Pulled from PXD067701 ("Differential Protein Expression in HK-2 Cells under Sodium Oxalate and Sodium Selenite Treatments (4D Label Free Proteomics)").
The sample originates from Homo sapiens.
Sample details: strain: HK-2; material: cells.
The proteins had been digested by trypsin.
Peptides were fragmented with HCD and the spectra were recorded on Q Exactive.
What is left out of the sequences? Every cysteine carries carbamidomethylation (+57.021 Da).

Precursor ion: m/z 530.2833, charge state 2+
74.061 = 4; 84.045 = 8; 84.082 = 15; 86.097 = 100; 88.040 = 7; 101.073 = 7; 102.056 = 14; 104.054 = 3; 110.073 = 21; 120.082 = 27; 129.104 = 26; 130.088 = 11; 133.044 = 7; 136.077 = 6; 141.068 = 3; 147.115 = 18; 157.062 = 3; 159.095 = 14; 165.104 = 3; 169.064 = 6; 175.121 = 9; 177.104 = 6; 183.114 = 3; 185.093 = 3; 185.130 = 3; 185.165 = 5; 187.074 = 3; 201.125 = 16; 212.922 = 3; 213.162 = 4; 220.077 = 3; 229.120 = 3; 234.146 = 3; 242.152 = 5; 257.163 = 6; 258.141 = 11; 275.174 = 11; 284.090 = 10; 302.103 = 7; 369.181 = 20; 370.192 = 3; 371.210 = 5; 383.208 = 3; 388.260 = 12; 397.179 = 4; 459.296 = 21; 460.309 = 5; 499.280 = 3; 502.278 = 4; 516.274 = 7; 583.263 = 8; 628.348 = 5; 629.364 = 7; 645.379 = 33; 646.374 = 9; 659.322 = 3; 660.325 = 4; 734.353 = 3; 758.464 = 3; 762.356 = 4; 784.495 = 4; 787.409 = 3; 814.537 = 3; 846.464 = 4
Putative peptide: EGDIWALQK [99%]
Monoisotopic mass: 1058.5397 Da
Cleavages seen: 7 of 8
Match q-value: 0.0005
Observed mass: 1058.552 Da
Cleavage: one end was not made by the enzyme
Order taken from the database: E1-G2
Assignments:
m/z 147.115: y1
m/z 275.174: y2
m/z 388.260: y3
m/z 459.296: y4
m/z 645.379: y5
m/z 758.464: y6
m/z 187.074: b2
m/z 302.103: b3
m/z 129.104: y1-H2O
m/z 130.088: y1-NH3
m/z 257.163: y2-H2O
m/z 628.348: y5-NH3
m/z 169.064: b2-H2O
m/z 284.090: b3-H2O
m/z 397.179: b4-H2O
m/z 583.263: b5-H2O
m/z 102.056: a1
m/z 185.130: int AL
m/z 201.125: int DI-CO
m/z 229.120: int DI
m/z 242.152: int LQ
m/z 371.210: int IWA
m/z 84.045: immonium E-H2O
m/z 84.082: immonium K-NH3
m/z 86.097: immonium L/I
m/z 88.040: immonium D
m/z 101.073: immonium Q
m/z 159.095: immonium W